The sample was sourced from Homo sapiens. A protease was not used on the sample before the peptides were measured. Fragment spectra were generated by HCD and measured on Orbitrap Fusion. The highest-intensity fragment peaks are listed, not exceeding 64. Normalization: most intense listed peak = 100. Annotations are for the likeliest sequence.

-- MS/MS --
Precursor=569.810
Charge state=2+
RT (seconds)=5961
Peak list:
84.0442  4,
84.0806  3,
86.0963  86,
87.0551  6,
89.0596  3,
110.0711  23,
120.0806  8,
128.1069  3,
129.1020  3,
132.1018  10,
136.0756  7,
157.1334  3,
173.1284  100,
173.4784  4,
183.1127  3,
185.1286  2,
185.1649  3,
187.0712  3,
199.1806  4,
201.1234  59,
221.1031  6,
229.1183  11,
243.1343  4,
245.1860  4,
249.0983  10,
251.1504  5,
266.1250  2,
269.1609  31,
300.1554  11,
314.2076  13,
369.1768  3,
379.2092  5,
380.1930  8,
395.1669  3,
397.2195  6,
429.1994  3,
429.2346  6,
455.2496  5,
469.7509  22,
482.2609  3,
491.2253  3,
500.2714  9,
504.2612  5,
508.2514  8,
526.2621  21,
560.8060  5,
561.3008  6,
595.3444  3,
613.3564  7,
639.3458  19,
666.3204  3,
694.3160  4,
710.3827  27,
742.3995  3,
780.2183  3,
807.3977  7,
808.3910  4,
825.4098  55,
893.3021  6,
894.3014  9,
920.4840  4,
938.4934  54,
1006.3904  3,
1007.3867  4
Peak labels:
84.0442,imm(E-H2O)
86.0963,imm(L/I)
110.0711,imm(H)
132.1018,y1
157.1334,int. AL-CO
173.1284,a2
183.1127,b2-H2O
185.1286,int. AL
187.0712,int. DA
201.1234,b2
229.1183,int. LD
243.1343,int. LE
251.1504,y2-H2O
266.1250,int. QH
269.1609,y2
300.1554,int. LDA
314.2076,b3
379.2092,y3-H2O
380.1930,y3-NH3
395.1669,int. EQH
397.2195,y3
429.1994,int. DALE
429.2346,b4
469.7509,y8++
482.2609,b5-H2O
500.2714,b5
504.2612,b9++
508.2514,y4-H2O
526.2621,y4
560.8060,precursor-H2O++
561.3008,precursor-NH3++
595.3444,b6-H2O
613.3564,b6
639.3458,y5
710.3827,y6
742.3995,b7
807.3977,y7-H2O
808.3910,y7-NH3
825.4098,y7
920.4840,y8-H2O
938.4934,y8
Proposed sequence: SLLDALEQHL [99%]
Chemical formula: C50H83N13O17
Share of listed intensity explained: 86%
Bonds covered: 8 of 9
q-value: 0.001
Protein: Phosphatidylinositol-binding clathrin assembly protein (PICALM, Q13492)
Protein's organism: Homo sapiens
Order taken from the database: S1-L2